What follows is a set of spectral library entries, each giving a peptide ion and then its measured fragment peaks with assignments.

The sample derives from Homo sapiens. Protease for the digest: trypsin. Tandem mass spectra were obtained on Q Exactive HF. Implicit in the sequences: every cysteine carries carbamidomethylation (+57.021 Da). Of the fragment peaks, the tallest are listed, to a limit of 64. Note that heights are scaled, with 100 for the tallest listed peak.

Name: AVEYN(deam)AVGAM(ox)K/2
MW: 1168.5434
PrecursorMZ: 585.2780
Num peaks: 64
101.071 9
102.055 16 imm(E)
110.071 35
120.081 37
127.086 17
129.066 8
129.102 94 y1-H2O
130.086 22 y1-NH3
131.081 9
133.043 10
136.075 27 imm(Y)
143.118 100 a2
145.097 10
147.112 48 y1
155.081 18
158.092 8
159.076 9
171.076 21
171.112 57 b2
171.148 10
175.119 40
184.169 8
187.071 10
187.144 14
197.128 18
201.123 10
209.105 8
215.139 15
228.134 21 int. AVG
231.096 8
244.165 29
247.107 9
262.083 10
265.117 9
284.187 10
294.147 10 y2
294.180 24
300.154 10 b3
321.177 8
326.171 12
336.202 8
345.224 8
358.209 16 y4-CH4SO
390.129 11
422.206 29 y4
457.277 7 y5-CH4SO
485.219 16
521.279 12 y5
527.768 11
581.255 7
582.257 11
592.312 10 y6
643.342 10 y7-CH4SO
707.338 11 y7
741.348 8
742.355 13
761.344 12
806.407 11 y8-CH4SO
832.382 13
870.401 11 y8
930.463 8
935.449 12 y9-CH4SO
999.445 8 y9
1043.549 7
Estimated confidence: 99%

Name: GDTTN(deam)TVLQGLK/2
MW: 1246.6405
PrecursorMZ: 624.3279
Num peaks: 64
101.071 19 imm(Q)
102.055 15
110.071 14
120.081 54
129.102 57 y1-H2O
130.086 29 y1-NH3
136.075 72
143.117 13
147.112 48 y1
157.133 12
159.076 9
159.091 13
169.133 10
171.076 22
171.112 11
173.055 24 b2
173.128 18
175.119 41
183.113 12
183.148 13
185.091 17
185.164 15
187.144 100
189.086 11
197.128 13
199.180 10
200.054 23
201.123 34
215.138 72
217.081 13
228.097 17
229.081 11
237.099 12
249.159 36
256.092 9 b3-H2O
260.196 13 y2
263.102 12
274.100 21 b3
277.152 20
284.161 10
310.121 17
317.218 27 y3
357.139 11 b4-H2O
375.235 18
428.251 10 y4-NH3
445.277 18 y4
490.262 11
520.291 16
543.327 22
558.361 27 y5
618.319 18
640.377 17
657.427 22 y6
731.405 24
743.393 11
758.479 26 y7
832.457 19
858.438 28
873.501 62 y8
910.440 14
933.500 37
971.512 24
974.551 49 y9
1032.564 35
Estimated confidence: 99%